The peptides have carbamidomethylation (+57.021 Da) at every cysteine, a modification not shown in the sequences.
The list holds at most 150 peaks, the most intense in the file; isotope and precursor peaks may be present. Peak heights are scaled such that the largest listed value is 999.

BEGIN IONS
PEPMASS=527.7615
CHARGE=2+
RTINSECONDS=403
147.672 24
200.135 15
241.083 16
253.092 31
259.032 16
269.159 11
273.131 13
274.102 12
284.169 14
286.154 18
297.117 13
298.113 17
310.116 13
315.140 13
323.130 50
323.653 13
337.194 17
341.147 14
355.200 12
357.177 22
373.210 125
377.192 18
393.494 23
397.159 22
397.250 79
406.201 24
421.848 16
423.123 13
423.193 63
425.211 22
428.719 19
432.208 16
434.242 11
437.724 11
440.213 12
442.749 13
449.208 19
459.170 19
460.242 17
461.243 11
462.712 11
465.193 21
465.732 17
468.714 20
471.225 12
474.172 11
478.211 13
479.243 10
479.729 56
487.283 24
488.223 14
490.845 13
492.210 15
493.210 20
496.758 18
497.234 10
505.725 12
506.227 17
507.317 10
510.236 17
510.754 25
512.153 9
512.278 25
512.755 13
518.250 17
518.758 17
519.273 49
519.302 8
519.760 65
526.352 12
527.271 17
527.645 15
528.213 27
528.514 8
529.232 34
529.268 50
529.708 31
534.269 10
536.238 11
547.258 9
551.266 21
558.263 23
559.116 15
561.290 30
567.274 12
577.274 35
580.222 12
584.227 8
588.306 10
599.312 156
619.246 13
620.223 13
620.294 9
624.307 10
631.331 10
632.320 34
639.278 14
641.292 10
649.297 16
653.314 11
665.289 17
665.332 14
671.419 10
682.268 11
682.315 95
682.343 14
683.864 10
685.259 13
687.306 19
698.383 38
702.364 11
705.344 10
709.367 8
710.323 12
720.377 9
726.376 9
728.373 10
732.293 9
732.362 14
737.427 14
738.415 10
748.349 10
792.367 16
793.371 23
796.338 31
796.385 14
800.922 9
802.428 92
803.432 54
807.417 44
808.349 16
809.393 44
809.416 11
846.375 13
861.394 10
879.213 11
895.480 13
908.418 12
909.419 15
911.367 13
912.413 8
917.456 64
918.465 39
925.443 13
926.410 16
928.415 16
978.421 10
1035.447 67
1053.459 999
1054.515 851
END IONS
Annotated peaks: 373.21 (y3) | 460.24 (y4) | 561.29 (y5) | 632.32 (y6) | 802.43 (y8) | 917.46 (y9) | 253.09 (b2) | 310.12 (b3) | 423.19 (b4) | 682.32 (b7) | 908.42 (b9) | 355.20 (y3-H2O) | 728.37 (y7-NH3) | 577.27 (b6-H2O) | 518.76 (prec-H2O(2+)) | 1054.52 (prec) | 461.24 (y4 M+1) | 803.43 (y8 M+1) | 918.47 (y9 M+1)
Candidates:
* HDGIATSPEK, good
Modified residues: none
Formula: C44H71N13O17
Monoisotopic mass: 1053.5091 Da
Error: -0.6 ppm
Share of listed intensity explained: 32%
Bond coverage: 8 of 9
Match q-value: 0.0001
From protein: Inactive diphosphatase DCS2 (DCS2, Q12123)
Species: Saccharomyces cerevisiae
Stretches of unproven order: P8-E9

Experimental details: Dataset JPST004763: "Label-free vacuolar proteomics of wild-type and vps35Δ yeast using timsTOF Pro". Organism(s): Saccharomyces cerevisiae. Isolated vacuoles digested with the iST kit; label-free DDA-PASEF on a timsTOF Pro; searched against UniProt yeast with PEAKS Studio X at 1% FDR. Enzyme used for proteolysis: trypsin. What were the spectra measured on? timsTOF Pro.